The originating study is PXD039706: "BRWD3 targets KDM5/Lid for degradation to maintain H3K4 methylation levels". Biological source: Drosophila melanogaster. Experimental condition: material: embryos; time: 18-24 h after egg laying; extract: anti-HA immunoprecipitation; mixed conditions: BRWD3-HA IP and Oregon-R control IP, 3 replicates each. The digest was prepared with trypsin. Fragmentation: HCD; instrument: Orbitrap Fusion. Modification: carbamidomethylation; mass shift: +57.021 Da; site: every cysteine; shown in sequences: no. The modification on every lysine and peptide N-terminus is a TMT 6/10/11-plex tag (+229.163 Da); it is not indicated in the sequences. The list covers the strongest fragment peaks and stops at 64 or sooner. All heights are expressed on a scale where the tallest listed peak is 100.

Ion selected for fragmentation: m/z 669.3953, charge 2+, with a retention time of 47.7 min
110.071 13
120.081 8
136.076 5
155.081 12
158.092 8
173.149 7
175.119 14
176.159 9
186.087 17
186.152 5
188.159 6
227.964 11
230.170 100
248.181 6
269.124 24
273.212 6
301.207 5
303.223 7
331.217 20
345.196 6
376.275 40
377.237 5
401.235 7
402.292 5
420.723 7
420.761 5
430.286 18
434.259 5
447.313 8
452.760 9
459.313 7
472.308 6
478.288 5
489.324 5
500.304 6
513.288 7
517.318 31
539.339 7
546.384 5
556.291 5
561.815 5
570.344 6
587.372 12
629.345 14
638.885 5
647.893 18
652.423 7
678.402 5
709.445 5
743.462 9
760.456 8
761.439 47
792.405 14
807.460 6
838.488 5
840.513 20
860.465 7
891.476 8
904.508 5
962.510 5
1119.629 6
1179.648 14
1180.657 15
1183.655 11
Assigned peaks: y1 +K (376.275); y2 +A (447.313); y3 +V (546.384); y4 +Y (709.445); y5 +E (838.488); b2 +GN (401.235); b3 +V (500.304); b4 +E (629.345); b5 +Y (792.405); b6 +V (891.476); b7 +A (962.510); y2-NH3 (430.286); a3 (472.308); imm Y (136.076); whole tag (230.170)
First choice: GNVEYVAK
Assignment confidence: very strong, 99%
Elemental formula: C55[13C]8H102N12[15N]2O17 | Calculated monoisotopic mass: 1336.7756 Da | Intensity explained: 33% | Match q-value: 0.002 | Organism: Drosophila melanogaster